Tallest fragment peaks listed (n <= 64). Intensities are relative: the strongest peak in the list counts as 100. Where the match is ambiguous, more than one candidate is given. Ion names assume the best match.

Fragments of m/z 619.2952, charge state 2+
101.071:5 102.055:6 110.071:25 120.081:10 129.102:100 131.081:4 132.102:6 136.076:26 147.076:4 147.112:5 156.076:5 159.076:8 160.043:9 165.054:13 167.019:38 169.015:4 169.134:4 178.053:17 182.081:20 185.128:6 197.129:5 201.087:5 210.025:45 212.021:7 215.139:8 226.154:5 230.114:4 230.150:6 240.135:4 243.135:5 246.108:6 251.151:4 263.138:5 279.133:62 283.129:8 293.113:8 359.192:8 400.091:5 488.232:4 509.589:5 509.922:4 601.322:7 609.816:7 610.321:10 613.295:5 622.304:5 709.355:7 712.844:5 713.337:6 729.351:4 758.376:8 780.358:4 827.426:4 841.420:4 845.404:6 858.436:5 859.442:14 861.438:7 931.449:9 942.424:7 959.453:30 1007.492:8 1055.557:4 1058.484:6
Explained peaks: 131.081 = a2, 136.076 = imm Y, 159.076 = b2, 182.081 = y1, 279.133 = y2, 359.192 = internal SLAS, 758.376 = b8, 845.404 = b9, 942.424 = b10-NH3, 959.453 = b10
Matches:
1. TGRDGSLASNPY | 90%
Elemental formula: C51H80N16O20; Calculated monoisotopic mass: 1236.5735 Da; Share of listed intensity explained: 26%; Cleavages seen: 5 of 11; Species: Homo sapiens; Precursor neutral mass: 1236.576 Da

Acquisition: Organism of origin: Homo sapiens. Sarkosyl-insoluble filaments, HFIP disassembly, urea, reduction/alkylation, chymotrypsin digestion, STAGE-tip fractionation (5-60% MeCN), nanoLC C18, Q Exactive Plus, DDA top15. Conditions of this sample: material: prefrontal cortex, sarkosyl-insoluble filament extract; clinical group: FTLD-TDP type C; extract: sarkosyl-insoluble, chymotrypsin digest; fraction: 1. Proteolysis: chymotrypsin. Spectra were acquired by HCD fragmentation; the instrument was Q Exactive Plus.